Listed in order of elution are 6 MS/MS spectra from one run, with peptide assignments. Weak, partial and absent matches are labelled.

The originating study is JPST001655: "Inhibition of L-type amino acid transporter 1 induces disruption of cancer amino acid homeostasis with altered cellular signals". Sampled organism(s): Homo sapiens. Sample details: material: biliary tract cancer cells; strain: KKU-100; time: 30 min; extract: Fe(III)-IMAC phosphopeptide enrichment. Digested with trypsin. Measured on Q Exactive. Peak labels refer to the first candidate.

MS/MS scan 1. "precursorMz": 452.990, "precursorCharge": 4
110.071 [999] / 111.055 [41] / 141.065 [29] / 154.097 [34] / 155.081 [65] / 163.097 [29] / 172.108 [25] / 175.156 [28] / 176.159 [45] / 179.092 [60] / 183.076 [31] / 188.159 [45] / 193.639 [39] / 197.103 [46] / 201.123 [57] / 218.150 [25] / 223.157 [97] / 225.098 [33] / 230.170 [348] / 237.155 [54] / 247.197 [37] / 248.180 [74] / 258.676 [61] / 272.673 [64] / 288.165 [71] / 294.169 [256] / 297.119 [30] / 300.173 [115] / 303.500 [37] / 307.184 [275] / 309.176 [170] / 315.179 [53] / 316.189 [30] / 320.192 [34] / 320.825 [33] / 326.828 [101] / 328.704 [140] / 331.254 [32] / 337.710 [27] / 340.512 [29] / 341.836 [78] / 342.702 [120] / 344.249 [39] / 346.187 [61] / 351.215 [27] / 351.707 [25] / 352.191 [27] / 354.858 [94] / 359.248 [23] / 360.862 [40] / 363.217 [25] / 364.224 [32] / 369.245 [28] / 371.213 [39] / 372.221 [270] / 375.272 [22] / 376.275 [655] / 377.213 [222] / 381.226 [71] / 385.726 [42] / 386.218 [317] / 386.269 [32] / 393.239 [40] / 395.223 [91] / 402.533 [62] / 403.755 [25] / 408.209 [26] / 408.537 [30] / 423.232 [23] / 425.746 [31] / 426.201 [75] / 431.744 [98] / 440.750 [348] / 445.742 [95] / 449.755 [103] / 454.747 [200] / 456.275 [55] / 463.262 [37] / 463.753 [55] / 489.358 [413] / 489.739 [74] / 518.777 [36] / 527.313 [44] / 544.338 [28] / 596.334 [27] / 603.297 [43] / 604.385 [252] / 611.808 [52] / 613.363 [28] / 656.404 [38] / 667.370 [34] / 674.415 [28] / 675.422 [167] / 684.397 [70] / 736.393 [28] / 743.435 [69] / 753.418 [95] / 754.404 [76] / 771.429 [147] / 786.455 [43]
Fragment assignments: 110.071 [H immonium]; 376.275 [y1]; 489.358 [y2]; 230.170 [intact tag]; 386.218 [b6-H3PO4++]; 307.184 [b4-H3PO4++]; 604.385 [y3]; 454.747 [b7-H3PO4++]; 675.422 [y4]; 771.429 [b6-H3PO4]; 342.702 [b5-H3PO4++]; 426.201 [b6-H2O++]; 684.397 [b5-H3PO4]; 272.673 [b3++]; 456.275 [b2-NH3]; 237.155 [b2++]; 611.808 [b10-H3PO4++]; 197.103 [int SH-CO]; 527.313 [b3-NH3]; 786.455 [y5-NH3]; 393.239 [y5-H2O++]; 193.639 [b1++]; 518.777 [b8-H3PO4++]; 225.098 [int SH]; 386.269 [b1]; 544.338 [b3]; 613.363 [b4-H3PO4]; 359.248 [y1-NH3]
Candidates, best first:
- [TMT6plex]-RSAS[Phospho]ASHQADIK[TMT6plex]: 90%
- [TMT6plex]-RSASAS[Phospho]HQADIK[TMT6plex]: 5%
Formula: C67[13C]8H128N21[15N]2O26P
Precursor neutral mass: 1807.931 Da

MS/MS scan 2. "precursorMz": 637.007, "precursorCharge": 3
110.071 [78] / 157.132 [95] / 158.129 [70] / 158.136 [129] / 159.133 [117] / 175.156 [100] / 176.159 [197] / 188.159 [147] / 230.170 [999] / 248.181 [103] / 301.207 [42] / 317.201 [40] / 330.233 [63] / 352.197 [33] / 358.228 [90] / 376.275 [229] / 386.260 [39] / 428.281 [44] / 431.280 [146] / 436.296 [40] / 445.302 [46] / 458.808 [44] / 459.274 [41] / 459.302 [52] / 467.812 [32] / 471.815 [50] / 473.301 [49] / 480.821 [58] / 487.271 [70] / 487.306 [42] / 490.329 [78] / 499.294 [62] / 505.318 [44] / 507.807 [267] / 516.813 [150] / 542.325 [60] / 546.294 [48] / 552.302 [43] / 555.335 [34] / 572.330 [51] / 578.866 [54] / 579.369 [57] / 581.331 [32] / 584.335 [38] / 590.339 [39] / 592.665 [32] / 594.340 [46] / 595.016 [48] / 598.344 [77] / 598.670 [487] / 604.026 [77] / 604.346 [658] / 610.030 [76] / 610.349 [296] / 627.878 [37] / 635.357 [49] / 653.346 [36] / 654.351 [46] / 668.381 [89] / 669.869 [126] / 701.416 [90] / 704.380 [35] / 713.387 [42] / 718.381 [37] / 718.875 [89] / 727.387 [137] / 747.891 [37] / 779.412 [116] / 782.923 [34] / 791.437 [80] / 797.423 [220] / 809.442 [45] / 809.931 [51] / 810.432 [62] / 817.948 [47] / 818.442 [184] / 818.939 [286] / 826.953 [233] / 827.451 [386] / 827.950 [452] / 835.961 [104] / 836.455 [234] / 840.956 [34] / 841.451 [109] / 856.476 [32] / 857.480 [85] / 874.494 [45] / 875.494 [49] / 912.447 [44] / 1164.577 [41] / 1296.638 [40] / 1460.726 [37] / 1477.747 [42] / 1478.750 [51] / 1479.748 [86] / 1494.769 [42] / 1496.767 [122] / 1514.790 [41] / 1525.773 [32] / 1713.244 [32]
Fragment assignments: 230.170 [intact tag]; 604.346 [precursor-H3PO4+++]; 507.807 [b5-H3PO4++]; 376.275 [y1]; 797.423 [y4]; 669.869 [y7-H3PO4++]; 779.412 [y4-H2O]; 668.381 [y3]; 542.325 [b3-H3PO4]; 572.330 [b6-H3PO4++]; 635.357 [y6++]; 473.301 [b2]; 912.447 [y5]; 505.318 [y2]; 487.306 [y2-H2O]; 317.201 [b1]; 718.381 [b8-H3PO4++]
Candidates, best first:
- [TMT6plex]-SRS[Phospho]K[TMT6plex]DEYEK[TMT6plex]: 99%
Formula: C71[13C]12H137N17[15N]3O28P
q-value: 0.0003
Precursor neutral mass: 1907.999 Da

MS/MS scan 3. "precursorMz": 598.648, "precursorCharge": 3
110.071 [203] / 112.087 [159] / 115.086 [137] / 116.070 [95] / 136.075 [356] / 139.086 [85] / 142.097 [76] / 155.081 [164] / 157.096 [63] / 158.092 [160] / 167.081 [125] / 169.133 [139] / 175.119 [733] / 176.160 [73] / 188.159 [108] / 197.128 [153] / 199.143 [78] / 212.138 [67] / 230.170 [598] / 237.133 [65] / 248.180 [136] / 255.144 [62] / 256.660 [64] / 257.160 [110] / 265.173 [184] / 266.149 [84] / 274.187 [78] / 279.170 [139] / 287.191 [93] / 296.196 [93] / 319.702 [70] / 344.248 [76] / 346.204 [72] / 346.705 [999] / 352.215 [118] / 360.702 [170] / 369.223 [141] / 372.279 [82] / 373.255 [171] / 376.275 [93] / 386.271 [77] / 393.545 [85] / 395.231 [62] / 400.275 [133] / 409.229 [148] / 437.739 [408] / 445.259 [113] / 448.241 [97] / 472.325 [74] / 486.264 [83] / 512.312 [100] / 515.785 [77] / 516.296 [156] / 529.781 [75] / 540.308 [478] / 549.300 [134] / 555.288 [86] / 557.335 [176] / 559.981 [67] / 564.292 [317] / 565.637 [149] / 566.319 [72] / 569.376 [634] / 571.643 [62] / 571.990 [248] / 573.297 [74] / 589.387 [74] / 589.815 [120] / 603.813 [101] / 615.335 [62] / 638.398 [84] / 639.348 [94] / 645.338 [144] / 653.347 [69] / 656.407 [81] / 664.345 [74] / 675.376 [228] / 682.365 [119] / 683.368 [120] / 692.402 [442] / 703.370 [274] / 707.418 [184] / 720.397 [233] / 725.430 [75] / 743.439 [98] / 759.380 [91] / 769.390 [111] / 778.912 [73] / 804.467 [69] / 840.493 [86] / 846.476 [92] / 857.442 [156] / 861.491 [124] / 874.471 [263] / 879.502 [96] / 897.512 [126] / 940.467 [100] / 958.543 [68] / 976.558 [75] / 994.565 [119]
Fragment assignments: 175.119 [y1]; 569.376 [y5]; 230.170 [intact tag]; 540.308 [b3-NH3]; 692.402 [a4]; 437.739 [b6++]; 136.075 [Y immonium]; 564.292 [b9-H3PO4++]; 703.370 [b4-NH3]; 874.471 [b6]; 720.397 [b4]; 557.335 [b3]; 373.255 [y3]; 360.702 [b4++]; 158.092 [y1-NH3]; 112.087 [R-NH3 immonium]; 857.442 [b6-NH3]; 409.229 [b5++]; 279.170 [b3++]; 257.160 [y2-NH3]; 879.502 [y9-H3PO4]; 296.196 [int PVV]; 846.476 [a6]; 638.398 [y6-H3PO4]; 486.264 [b7++]; 274.187 [y2]; 386.271 [b1]; 725.430 [y7-H3PO4]; 976.558 [y10-H3PO4]; 529.781 [b8++]; 472.325 [y4]; 319.702 [y6-H3PO4++]
Candidates, best first:
- [TMT6plex]-RGNYPGPSS[Phospho]PVVVR: 95%
- [TMT6plex]-RGNYPGPS[Phospho]SPVVVR: 5%
Formula: C73[13C]4H126N22[15N]O24P
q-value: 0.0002
Precursor neutral mass: 1792.922 Da

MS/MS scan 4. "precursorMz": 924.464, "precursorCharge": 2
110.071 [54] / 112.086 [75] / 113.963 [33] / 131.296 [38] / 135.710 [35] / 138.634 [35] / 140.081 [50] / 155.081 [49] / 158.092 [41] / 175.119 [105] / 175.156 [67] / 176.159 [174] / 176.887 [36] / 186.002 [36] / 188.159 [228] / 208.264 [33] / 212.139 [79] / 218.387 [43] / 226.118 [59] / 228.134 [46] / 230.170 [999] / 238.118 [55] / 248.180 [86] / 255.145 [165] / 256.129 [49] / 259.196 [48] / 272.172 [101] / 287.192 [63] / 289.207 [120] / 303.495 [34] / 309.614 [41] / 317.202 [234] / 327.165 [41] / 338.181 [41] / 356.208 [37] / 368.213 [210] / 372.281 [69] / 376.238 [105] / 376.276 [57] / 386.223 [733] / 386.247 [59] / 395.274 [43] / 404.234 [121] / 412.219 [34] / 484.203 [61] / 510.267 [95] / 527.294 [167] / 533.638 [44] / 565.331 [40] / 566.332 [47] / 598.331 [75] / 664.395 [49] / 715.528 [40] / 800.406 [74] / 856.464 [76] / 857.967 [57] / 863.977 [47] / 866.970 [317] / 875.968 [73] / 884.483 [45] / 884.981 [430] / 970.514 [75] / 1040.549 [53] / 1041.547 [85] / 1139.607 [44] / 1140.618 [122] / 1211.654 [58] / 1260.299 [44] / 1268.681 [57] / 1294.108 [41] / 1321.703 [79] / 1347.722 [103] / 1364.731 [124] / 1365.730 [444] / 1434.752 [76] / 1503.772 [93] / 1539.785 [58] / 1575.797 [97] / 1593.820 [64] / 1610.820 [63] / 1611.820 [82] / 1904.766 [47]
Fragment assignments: 230.170 [intact tag]; 386.223 [b2-H3PO4]; 317.202 [b1]; 527.294 [y5]; 255.145 [y2-NH3]; 1364.731 [y15]; 289.207 [a1]; 175.119 [y1]; 272.172 [y2]; 510.267 [y5-NH3]; 112.086 [R-NH3 immonium]; 598.331 [y6]; 484.203 [b2]; 226.118 [int PGA]; 238.118 [int PGT-H2O]; 1040.549 [y11]; 256.129 [int PGT]; 228.134 [int GAV]; 1139.607 [y12]; 158.092 [y1-NH3]; 327.165 [int APGT]
Candidates, best first:
- [TMT6plex]-SS[Phospho]PGAVAGLSNAPGTPR: 98%
Formula: C72[13C]4H128N22[15N]O28P
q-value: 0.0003
Precursor neutral mass: 1846.913 Da

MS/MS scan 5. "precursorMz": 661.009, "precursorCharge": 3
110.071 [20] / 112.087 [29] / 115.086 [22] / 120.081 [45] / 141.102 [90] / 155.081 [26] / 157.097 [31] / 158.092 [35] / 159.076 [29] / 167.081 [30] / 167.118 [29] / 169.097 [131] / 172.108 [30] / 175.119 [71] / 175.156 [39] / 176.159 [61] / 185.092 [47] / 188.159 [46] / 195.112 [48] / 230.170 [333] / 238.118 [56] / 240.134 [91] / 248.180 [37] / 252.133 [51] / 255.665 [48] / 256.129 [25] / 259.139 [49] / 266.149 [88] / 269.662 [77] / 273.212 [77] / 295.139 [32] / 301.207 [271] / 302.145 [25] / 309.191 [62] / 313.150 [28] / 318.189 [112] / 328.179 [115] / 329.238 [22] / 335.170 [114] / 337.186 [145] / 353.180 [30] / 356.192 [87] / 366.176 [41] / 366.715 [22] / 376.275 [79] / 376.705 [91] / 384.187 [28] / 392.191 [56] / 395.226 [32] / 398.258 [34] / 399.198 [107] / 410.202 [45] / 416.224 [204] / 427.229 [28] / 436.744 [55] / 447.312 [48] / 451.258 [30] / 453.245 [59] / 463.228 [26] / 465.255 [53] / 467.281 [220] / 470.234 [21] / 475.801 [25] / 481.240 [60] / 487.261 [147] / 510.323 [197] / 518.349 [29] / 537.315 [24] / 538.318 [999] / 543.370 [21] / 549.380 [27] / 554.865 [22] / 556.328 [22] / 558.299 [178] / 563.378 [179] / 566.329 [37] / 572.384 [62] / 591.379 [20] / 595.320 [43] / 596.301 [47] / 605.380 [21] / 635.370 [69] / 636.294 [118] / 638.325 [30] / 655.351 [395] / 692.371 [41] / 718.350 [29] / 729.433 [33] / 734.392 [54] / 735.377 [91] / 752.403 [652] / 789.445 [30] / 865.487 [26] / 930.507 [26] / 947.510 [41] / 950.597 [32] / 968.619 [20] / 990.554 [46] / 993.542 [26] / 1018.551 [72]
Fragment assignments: 538.318 [b4-H3PO4]; 752.403 [y8]; 655.351 [y7]; 230.170 [intact tag]; 301.207 [b1]; 467.281 [b3-H3PO4]; 416.224 [y4]; 558.299 [y6]; 487.261 [y5]; 337.186 [int PPAA]; 169.097 [int AP]; 636.294 [b4]; 328.179 [y7++]; 399.198 [y4-NH3]; 376.705 [y8++]; 735.377 [y8-NH3]; 240.134 [int PAA]; 141.102 [int AP-CO]; 266.149 [int APP]; 273.212 [a1]; 1018.551 [b10-H3PO4]; 175.119 [y1]; 635.370 [b5-H3PO4]; 481.240 [int PPGTGA]; 238.118 [int PGT-H2O]; 734.392 [y8-H2O]; 252.133 [int PPG]; 195.112 [int PP]; 185.092 [int PS]; 410.202 [int PPGTG]; 947.510 [b9-H3PO4]; 158.092 [y1-NH3]; 398.258 [b2]; 157.097 [int PS-CO]; 167.081 [int PS-H2O]; 789.445 [b7-H3PO4]; 353.180 [int PPGT]; 638.325 [y7-NH3]; 167.118 [int PP-CO]; 159.076 [int GT]; 112.087 [R-NH3 immonium]; 384.187 [int PGTGA]; 313.150 [int PGTG]; 155.081 [int PG]; 993.542 [y11]; 865.487 [y9]; 256.129 [int PGT]; 302.145 [y3-NH3]; 470.234 [y5-NH3]
Candidates, best first:
- [TMT6plex]-APS[Phospho]APPGTGALPPAAPSGR: 99%
Formula: C81[13C]4H139N23[15N]O28P
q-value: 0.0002
Precursor neutral mass: 1980.005 Da

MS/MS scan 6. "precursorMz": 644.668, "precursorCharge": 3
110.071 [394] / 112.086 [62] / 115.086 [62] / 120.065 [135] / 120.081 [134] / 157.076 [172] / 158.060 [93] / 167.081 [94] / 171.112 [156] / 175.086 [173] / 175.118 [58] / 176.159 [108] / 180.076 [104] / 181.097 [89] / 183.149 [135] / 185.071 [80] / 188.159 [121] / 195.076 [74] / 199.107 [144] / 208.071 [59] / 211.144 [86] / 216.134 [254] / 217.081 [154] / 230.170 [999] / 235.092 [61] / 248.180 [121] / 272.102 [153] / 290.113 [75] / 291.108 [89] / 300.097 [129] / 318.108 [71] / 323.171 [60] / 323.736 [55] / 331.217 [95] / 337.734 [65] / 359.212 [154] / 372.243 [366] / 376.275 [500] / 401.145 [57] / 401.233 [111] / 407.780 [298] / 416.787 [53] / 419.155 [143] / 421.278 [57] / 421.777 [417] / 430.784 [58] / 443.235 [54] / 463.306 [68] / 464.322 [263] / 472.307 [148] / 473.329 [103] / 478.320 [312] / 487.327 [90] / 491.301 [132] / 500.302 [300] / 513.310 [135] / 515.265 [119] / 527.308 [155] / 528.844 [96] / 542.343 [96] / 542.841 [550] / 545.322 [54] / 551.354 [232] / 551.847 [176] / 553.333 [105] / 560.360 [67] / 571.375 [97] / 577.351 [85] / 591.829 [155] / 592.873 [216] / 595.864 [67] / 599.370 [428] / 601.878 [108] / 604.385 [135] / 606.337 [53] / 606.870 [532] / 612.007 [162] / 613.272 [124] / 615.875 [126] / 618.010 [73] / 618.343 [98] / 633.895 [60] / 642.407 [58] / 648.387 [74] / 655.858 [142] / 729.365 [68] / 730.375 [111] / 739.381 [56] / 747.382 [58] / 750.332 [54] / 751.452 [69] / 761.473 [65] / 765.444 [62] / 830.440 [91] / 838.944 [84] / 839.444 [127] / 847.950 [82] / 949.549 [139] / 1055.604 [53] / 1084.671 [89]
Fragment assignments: 230.170 [intact tag]; 376.275 [y1]; 612.007 [precursor-H3PO4+++]; 359.212 [b1]; 949.549 [y6]; 604.385 [y3]; 120.081 [F immonium]; 491.301 [y2]; 515.265 [b3-H3PO4]; 553.333 [y7++]; 331.217 [a1]; 751.452 [y4]; 729.365 [b5-H3PO4]; 112.086 [R-NH3 immonium]; 443.235 [b6-H3PO4++]
Candidates, best first:
- [TMT6plex]-ES[Phospho]SVDRPTFLDK[TMT6plex]: 55%
- [TMT6plex]-ESS[Phospho]VDRPTFLDK[TMT6plex]: 35%
Precursor neutral mass: 1930.982 Da